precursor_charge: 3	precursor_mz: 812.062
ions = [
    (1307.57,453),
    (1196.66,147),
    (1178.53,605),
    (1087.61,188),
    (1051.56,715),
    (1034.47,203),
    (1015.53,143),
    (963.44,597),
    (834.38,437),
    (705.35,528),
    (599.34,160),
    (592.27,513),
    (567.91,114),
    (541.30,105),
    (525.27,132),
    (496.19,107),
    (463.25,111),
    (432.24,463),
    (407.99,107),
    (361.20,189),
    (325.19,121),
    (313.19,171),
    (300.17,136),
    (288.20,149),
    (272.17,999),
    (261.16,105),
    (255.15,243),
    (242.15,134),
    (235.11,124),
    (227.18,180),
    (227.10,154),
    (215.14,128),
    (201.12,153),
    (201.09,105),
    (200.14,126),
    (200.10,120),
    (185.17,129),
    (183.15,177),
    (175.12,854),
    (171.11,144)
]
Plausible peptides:
#1 WIVADSISAALEGSAEELC[+57.0215]AWR (99%)
Elemental formula: C107H164N28O35S; Explained intensity: 61%; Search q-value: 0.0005
Identified fragments:
- int VA, 171.11
- y1, 175.12
- int AE, 201.09
- int SI, 201.12
- a2, 272.17
- b2, 300.17
- y2, 361.20
- y3, 432.24
- y4, 592.27
- y5, 705.35
- y6, 834.38
- y7, 963.44
- y8, 1034.47
- y10, 1178.53
- y11, 1307.57

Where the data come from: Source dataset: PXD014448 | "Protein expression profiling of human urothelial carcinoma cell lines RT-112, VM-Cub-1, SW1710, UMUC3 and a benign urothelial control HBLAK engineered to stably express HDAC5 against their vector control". The sample under study is from Homo sapiens. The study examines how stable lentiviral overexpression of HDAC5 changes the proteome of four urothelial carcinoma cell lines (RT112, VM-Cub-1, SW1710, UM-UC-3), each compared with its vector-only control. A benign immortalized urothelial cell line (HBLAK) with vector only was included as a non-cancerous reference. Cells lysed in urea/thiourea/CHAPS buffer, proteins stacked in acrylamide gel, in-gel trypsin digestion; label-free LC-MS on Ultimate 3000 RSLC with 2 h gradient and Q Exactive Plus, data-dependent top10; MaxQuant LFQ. The enzyme used for digestion was trypsin. Peptide fragmentation: HCD.